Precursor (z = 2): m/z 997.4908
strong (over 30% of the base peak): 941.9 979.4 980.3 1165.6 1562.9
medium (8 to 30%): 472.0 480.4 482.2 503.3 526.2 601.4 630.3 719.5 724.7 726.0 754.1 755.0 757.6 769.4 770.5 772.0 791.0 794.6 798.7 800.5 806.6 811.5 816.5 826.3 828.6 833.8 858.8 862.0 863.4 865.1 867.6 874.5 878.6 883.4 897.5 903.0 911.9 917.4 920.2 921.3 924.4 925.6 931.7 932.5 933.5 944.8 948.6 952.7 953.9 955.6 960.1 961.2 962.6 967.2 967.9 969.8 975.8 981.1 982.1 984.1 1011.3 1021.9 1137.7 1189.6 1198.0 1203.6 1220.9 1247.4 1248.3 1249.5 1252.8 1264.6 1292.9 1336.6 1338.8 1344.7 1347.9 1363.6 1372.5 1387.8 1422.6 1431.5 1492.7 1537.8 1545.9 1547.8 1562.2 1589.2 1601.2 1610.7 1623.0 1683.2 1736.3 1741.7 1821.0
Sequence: unidentified
Neutral mass: 1992.967 Da

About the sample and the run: The digestion used trypsin. The fragments were produced by CID. Fragment masses are of low resolution, good to about 0.5 m/z.